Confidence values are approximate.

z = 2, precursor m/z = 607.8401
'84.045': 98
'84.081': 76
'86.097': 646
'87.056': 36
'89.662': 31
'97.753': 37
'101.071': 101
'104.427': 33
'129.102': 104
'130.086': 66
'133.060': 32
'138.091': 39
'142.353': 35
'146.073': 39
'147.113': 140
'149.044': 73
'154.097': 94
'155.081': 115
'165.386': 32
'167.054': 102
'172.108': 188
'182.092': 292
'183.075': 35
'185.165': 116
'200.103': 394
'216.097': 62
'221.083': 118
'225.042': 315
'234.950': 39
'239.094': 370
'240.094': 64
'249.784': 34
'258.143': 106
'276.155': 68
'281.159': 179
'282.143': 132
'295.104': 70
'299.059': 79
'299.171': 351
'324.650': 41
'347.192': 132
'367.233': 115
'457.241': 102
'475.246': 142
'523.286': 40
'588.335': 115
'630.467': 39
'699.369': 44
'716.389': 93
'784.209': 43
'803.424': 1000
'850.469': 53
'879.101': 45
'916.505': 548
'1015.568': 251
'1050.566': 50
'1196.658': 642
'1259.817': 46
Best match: QAVISQLQAEK, high
Mods: none; Calculated monoisotopic mass: 1213.6667 Da; Precursor mass error: -0.8 ppm; Bond coverage: 9 of 10; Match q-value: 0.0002; Protein match: Aminopeptidase N (Fjoh_2928, A5FFR3); Organism: Flavobacterium johnsoniae
Marked peaks:
84.045 immonium E-H2O
84.081 immonium K-NH3
86.097 immonium L/I
101.071 a1
129.102 y1-H2O
130.086 y1-NH3
147.113 y1
172.108 a2
182.092 b2-H2O
183.075 b2-NH3
200.103 b2
216.097 internal-SQ
258.143 y2-H2O
276.155 y2
281.159 b3-H2O
282.143 b3-NH3
299.171 b3
347.192 y3
457.241 y4-H2O
475.246 y4
588.335 y5
699.369 y6-NH3
716.389 y6
803.424 y7
850.469 b8-H2O
916.505 y8
1015.568 y9
1050.566 b10-H2O

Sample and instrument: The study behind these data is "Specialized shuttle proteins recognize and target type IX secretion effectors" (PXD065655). Species: Flavobacterium johnsoniae. Recorded for this sample: strain: CJ1827 (streptomycin-resistant derivative of ATCC 17061); material: cell lysate; medium: Casitone Yeast Extract (CYE); extract: anti-GFP co-immunoprecipitation after DSSO cross-linking. The protease used was trypsin. The instrument used was Q Exactive Plus. Charge deconvolution was applied to those fragments whose charge was readable.